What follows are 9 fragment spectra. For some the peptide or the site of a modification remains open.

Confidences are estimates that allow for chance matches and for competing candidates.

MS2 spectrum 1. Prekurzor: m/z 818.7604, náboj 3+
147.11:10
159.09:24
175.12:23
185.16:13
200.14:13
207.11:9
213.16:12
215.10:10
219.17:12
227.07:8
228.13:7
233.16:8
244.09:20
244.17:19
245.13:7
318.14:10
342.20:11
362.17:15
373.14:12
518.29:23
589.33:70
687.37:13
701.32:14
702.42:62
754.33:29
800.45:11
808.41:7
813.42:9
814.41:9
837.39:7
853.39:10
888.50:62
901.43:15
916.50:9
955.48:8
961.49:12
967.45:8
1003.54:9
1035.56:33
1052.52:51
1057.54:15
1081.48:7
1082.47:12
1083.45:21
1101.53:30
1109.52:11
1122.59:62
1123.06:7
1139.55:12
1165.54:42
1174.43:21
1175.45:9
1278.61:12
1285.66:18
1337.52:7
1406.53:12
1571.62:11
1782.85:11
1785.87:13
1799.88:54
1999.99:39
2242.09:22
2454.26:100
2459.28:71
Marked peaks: y1 +R (175.12) | y7 (687.37) | y8 +L (800.45) | y17 (1799.88) | y19 +SI (1999.99) | y21 +EL (2242.09) | b2 +VL (213.16) | b3 +E (342.20) | y17-NH3 (1782.85) | a2 (185.16) | parent (2454.26)
Best hit: VLELSIPASAEQIQHLAGAIAER + a calcium ion in place of two protons (+37.947 Da) (site open)
Match confidence: low

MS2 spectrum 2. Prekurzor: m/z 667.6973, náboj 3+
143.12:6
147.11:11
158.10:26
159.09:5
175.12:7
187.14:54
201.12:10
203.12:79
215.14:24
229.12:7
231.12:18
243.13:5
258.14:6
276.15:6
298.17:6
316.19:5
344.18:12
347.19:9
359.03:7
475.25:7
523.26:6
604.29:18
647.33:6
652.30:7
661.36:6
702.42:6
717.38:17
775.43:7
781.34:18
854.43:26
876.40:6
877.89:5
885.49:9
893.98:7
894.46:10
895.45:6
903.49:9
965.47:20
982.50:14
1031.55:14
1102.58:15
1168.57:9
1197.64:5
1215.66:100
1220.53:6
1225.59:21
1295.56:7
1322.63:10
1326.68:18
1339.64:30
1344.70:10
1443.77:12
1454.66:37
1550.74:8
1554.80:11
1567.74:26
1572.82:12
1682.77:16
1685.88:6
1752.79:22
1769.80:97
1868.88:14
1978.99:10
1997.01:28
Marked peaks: y1 +K (147.11) | y6 (702.42) | y11 (1215.66) | y12 +E (1344.70) | y13 +V (1443.77) | y14 +E (1572.82) | y15 +L (1685.88) | y16 2+ +T (893.98) | b2 +TI (215.14) | b3 +T (316.19) | y2-NH3 (201.12) | y11-H2O (1197.64) | y12-H2O (1326.68) | y14-H2O (1554.80) | b3-H2O (298.17) | b11-H2O (1168.57) | a2 (187.14) | internal-TLE (344.18)
Best hit: TITLEVEPSDTIENVK[Methyl]AK
Match confidence: very low
Alternative assignments: TITLEVEPSDTIE[Methyl]NVKAK (very low)
The site of the modification is ambiguous.

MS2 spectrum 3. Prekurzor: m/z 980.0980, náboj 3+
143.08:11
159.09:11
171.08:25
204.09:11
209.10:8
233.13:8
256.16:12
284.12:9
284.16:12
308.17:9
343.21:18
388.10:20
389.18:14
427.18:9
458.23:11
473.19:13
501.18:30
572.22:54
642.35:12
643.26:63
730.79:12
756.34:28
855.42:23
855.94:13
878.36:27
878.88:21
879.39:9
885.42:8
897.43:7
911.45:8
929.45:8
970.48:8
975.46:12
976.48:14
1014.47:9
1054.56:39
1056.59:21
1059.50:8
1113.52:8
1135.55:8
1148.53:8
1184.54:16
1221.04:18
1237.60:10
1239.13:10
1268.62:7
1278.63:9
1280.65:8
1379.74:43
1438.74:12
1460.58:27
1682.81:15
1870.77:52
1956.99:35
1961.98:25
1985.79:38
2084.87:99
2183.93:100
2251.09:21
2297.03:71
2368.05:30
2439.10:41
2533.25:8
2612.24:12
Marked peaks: none made
Best hit: no reliable match

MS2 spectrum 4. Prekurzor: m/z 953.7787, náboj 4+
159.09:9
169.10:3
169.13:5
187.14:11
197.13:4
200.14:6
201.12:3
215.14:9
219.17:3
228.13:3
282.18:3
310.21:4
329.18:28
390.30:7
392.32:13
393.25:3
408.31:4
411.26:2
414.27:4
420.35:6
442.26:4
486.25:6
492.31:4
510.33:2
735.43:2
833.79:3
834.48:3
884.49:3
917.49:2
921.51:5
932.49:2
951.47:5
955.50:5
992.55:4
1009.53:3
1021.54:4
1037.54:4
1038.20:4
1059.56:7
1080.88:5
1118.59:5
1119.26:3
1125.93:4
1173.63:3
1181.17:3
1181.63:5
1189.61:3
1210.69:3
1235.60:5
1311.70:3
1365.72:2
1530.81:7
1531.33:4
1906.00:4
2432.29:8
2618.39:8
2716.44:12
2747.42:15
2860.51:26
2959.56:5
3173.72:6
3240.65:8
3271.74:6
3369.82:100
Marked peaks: y17 2+ (1059.56) | y20 +SQV (2432.29) | y21 +W (2618.39) | y22 +E (2747.42) | y23 +I (2860.51) | y24 +V (2959.56) | y25 2+ +T (1530.81) | y26 +L (3173.72) | y28 +PV (3369.82) | b2 +TL (215.14) | b3 +N (329.18) | b4 +I (442.26) | y22-NH3 2+ (1365.72) | b2-H2O (197.13) | a2 (187.14) | a4 (414.27) | internal-KA (200.14) | internal-TV (201.12) | internal-LN (228.13) | internal-IPV (310.21) | internal-PVLT (411.26) | internal-PVLTV (510.33) | imm W (159.09)
Best hit: TLNIPVLTVIEWSQVHFLREIIEAMLKAYQQK selected as M+1
Match confidence: fairly high
Intensity explained: 60%

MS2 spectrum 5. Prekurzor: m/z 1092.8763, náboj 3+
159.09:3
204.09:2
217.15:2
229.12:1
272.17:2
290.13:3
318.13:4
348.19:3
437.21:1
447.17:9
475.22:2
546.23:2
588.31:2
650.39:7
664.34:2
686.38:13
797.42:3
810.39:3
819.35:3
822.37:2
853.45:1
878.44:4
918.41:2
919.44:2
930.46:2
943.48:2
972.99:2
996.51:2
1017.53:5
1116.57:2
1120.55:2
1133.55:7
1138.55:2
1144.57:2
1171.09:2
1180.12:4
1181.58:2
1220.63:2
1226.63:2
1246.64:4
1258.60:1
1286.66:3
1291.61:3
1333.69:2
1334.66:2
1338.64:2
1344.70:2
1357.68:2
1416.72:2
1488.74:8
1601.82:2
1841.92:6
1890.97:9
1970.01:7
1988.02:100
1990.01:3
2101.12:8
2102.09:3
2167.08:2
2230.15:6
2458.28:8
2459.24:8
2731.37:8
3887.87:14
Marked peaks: y6 (650.39) | y17 (1890.97) | y18 +P (1988.02) | y19 +L (2101.12) | y20 +E (2230.15) | y21 2+ +E (1180.12) | y22 +V (2458.28) | y24 +C[Carbamidomethyl]L (2731.37) | b2 +WM (318.13) | b3 +E (447.17) | b4 +V (546.23) | b6 +C[Carbamidomethyl]L (819.35) | b7 +V (918.41) | y18-H2O (1970.01) | y21-H2O 2+ (1171.09) | y22-H2O 2+ (1220.63) | y24-NH3 2+ (1357.68) | a2 (290.13) | internal-EV (229.12) | internal-YLA (348.19) | imm W (159.09)
Best hit: WMEVC[Carbamidomethyl]LVEELPPTTELEEGLRN[Deamidated]GVYLAK
Match confidence: fairly high
Intensity explained: 58%

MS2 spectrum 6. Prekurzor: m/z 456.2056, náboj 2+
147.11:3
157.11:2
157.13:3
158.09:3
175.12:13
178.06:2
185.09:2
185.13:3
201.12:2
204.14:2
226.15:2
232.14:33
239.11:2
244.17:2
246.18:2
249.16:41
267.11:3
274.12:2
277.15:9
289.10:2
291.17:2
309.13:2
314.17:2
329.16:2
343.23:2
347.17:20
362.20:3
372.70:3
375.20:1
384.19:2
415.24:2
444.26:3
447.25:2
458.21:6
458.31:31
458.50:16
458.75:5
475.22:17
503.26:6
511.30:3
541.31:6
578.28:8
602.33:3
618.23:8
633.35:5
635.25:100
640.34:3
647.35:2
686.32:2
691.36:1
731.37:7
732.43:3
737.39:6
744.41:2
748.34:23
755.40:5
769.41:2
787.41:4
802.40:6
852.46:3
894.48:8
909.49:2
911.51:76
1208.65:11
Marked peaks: y1 +R (175.12) | y2 +G (232.14) | y3 +N[Deamidated] (347.17) | y4 +Q (475.22) | y5 +C[Carbamidomethyl] (635.25) | y6 +L (748.34) | b2 +YL (277.15) | y1-H2O (157.11) | y1-NH3 (158.09) | y3-H2O (329.16) | y5-NH3 (618.23) | a2 (249.16) | internal-LC[Carbamidomethyl] (274.12) | internal-C[Carbamidomethyl]Q (289.10)
Best hit: YLC[Carbamidomethyl]QN[Deamidated]GR
Match confidence: high
Intensity explained: 49%

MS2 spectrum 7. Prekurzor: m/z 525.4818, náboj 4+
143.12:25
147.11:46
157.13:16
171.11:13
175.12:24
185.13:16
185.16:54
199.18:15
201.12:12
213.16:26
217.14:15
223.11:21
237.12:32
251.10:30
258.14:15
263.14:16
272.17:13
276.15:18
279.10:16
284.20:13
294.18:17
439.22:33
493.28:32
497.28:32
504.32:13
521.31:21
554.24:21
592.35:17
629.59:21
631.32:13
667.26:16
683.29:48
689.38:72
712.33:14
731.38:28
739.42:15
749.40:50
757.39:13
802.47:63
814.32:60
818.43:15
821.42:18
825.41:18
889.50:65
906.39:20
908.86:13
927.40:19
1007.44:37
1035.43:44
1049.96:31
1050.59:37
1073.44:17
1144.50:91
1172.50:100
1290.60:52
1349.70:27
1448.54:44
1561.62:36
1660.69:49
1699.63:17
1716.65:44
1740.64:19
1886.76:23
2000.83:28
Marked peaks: y1 +K (147.11) | y2 +E (276.15) | y3 +Y (439.22) | y4 +D (554.24) | y5 +E (683.29) | y6 +M (814.32) | y7 +L (927.40) | y13 (1716.65) | y15 +AV (1886.76) | y15 3+ (629.59) | b2 +VL (213.16) | b3 +A (284.20) | b8 (906.39) | b9 +E (1035.43) | b10 +H (1172.50) | b14 (1660.69) | y2-H2O (258.14) | y13-NH3 (1699.63) | a2 (185.16) | a9 (1007.44) | a10 (1144.50) | parent 2+ (1049.96)
Best hit: VLAVNQENEHLMEDYEK with a calcium ion in place of two protons (+37.947 Da) (unlocalised)
Match confidence: fairly high

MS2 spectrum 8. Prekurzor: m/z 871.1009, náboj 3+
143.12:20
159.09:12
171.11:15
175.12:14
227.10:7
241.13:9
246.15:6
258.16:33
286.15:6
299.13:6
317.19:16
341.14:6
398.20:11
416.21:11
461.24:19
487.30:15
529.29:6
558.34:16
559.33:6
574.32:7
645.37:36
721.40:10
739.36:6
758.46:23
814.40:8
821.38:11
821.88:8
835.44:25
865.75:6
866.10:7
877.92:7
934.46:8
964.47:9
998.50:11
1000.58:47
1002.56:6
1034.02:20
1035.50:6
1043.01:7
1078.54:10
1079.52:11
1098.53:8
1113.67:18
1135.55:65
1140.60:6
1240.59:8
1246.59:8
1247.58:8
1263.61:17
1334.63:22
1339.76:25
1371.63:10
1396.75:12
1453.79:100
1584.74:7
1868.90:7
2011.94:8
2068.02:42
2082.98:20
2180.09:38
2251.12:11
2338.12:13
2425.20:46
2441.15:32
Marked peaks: y1 +R (175.12) | y2 +A (246.15) | y3 +A (317.19) | y5 +GI (487.30) | y6 +A (558.34) | y7 +Y (721.40) | y8 +N (835.44) | y9 +E (964.47) | y10 +N (1078.54) | y11 +G (1135.55) | y12 +Q (1263.61) | y13 +A (1334.63) | y19 (2011.94) | y20 +A (2082.98) | y21 2+ +I (1098.53) | y24 +SSA (2441.15) | y24 3+ (814.40) | b2 +AV (171.11) | b5 +SSA (416.21) | b6 +I (529.29) | y12-NH3 (1246.59) | b5-H2O (398.20) | a2 (143.12)
Best hit: AVSSAIAQLLGEVAQGNENYAGIAAR + a potassium ion in place of a proton (+37.956 Da) (site open)
Match confidence: fairly high

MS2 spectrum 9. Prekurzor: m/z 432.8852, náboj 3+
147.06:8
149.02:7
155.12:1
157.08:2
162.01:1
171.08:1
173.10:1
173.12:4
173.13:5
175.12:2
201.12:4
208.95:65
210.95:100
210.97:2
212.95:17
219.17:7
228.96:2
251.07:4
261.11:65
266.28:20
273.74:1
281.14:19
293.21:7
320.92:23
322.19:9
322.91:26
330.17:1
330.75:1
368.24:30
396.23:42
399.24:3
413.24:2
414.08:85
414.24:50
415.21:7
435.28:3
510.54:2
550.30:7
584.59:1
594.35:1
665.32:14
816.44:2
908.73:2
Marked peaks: y1 +R (175.12) | y2 +F (322.19) | y3 +L (435.28) | y4 +D (550.30) | y5 +D (665.32) | b2 +SI (201.12) | b3 +E (330.17) | a2 (173.13)
Best hit: SIESTLDDLFR selected as M+1
Match confidence: medium

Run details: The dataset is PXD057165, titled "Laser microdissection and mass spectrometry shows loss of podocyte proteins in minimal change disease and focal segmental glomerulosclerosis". The biological source of the sample is Homo sapiens. Recorded for this sample: material: kidney glomeruli (laser-microdissected, FFPE biopsy); clinical group: membranous nephropathy. Proteolysis: trypsin. Source instrument: Q Exactive.